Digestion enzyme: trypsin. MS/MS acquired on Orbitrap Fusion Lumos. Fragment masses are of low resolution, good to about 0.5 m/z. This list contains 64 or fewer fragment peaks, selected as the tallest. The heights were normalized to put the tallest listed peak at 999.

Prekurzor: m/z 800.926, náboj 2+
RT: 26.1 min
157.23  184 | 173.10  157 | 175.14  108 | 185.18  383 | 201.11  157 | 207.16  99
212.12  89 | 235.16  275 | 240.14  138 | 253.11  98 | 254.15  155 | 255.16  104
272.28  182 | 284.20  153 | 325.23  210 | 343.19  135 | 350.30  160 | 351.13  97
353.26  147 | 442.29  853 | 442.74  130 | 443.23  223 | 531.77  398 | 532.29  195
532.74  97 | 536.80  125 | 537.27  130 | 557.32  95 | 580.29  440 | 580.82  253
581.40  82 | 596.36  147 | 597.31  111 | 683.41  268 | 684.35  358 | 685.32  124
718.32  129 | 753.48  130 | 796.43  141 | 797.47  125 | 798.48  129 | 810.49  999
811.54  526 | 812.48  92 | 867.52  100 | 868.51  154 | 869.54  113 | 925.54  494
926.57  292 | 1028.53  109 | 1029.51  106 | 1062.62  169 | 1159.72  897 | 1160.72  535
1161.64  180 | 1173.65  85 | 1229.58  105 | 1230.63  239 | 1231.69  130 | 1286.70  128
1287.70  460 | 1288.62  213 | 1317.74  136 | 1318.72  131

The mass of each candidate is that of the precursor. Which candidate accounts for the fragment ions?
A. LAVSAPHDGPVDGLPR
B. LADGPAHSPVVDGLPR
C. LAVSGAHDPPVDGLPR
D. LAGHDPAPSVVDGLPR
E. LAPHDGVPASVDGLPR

Answer A: LAVSAPHDGPVDGLPR. The b and y ion matches total 15 for A, 7 for B, 12 for C, 7 for D and 7 for E.

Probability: 0.99
Fragment assignments: 810.49 = y_8+; 1159.72 = y_11+; 442.29 = y_4+ or b_5+; 1160.72 = y_11+ iso1; 811.54 = y_8+ iso1; 925.54 = y_9+; 580.29 = y_11++ or b_12++; 531.77 = y_10++; 185.18 = b_2+; 926.57 = y_9+ iso1; 1230.63 = y_12+; 157.23 = a_2+; 272.28 = y_2+; 1062.62 = y_10+; 254.15 = y_2-H2O+; 284.20 = b_3+; 353.26 = b_4-H2O+; 1317.74 = y_13+; 343.19 = a_4+; 1318.72 = y_13+ iso1; 753.48 = y_7+; 1231.69 = y_12+ iso1; 175.14 = y_1+; 557.32 = y_5+